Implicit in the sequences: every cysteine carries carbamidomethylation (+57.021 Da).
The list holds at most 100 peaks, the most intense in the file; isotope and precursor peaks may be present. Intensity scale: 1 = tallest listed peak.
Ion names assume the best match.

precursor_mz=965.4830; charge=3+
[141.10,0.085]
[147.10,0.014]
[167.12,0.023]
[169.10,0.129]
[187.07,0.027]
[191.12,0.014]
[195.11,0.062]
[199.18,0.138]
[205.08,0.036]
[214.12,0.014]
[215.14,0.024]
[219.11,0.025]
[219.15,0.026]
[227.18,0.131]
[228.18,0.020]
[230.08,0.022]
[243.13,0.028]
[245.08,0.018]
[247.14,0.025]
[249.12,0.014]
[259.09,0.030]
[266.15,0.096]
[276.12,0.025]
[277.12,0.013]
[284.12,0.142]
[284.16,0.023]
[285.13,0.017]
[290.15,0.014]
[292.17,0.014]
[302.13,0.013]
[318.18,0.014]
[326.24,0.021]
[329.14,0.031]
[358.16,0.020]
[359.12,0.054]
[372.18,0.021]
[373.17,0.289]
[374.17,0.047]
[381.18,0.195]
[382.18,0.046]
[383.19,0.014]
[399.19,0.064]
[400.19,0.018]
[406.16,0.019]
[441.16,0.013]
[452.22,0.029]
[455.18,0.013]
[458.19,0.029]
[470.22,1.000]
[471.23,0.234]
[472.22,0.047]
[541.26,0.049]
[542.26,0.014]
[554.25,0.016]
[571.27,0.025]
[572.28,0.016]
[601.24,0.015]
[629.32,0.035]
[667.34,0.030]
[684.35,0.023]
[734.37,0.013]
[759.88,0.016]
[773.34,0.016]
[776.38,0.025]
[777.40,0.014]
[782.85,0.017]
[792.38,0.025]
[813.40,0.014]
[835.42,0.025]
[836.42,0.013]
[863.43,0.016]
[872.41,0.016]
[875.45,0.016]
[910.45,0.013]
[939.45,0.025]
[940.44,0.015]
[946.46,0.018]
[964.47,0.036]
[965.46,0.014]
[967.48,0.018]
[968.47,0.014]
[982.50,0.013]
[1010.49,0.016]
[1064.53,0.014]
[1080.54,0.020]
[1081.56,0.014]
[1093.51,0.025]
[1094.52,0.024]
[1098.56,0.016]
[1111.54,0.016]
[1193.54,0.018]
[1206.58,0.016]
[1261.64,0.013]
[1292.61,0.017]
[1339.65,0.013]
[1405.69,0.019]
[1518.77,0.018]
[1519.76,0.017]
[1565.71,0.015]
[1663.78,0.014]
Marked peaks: 141.10 AP-CO internal, 167.12 PP-CO internal, 169.10 AP internal, 187.07 y2-H2O, 191.12 FA-CO internal, 195.11 PP internal, 199.18 a2, 205.08 y2, 214.12 VN internal, 215.14 EL-CO internal, 219.11 FA internal, 219.15 FV-CO internal, 227.18 b2, 228.18 b2 13C, 230.08 ND internal, 243.13 EL internal, 245.08 DE internal, 247.14 FV internal, 249.12 EF-CO internal, 259.09 EE internal, 266.15 APP internal, 276.12 y3, 277.12 EF internal, 284.12 PAD internal, 285.13 PAD internal 13C, 290.15 FAA internal, 292.17 YK internal, 302.13 ETA internal, 318.18 VFA internal, 326.24 b3, 329.14 VND internal, 358.16 DEL internal, 359.12 NDE internal, 372.18 ELE internal, 373.17 y4, 374.17 y4 13C, 381.18 PPAD internal, 382.18 PPAD internal 13C, 383.19 PPAD internal 13C2, 406.16 EEF internal, 452.22 y5-H2O, 458.19 VNDE internal, 470.22 y5, 471.23 y5 13C, 541.26 y6, 542.26 y6 13C, 667.34 b6-NH3, 684.35 b6, 1098.56 b10, 1261.64 b11, 1518.77 b13, 1519.76 b13 13C
Candidates, best first:
- IIVNDELETAYKELEEFVFAAPPADA (confidence 0.90)
PTMs: none
Molecular formula: C133H200N28O44
Monoisotopic mass: 2893.4273 Da
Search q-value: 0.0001
Source protein: Guanylate kinase (MMYC01_208113, A0A175VXL6)
Protein positions: 172-197
Measured neutral mass: 2893.427 Da
Residues whose order the peaks leave open: N4-E6, L7-A10, K12-E13, L14-A20, D25-A26

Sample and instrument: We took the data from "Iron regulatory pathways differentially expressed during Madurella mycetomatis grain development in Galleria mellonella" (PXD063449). Sample organism: Madurella mycetomatis. Conditions of this sample: strain: MM55; material: mycelia; treatment: iron limitation; time: 7 days; medium: iron-deplete yeast nitrogen base with glucose and glutamine, pH 6.5; extract: SDS lysate, FASP tryptic digest. The peptides come from proteins digested with trypsin. For these measurements the instrument was Q Exactive and fragmentation was done by HCD.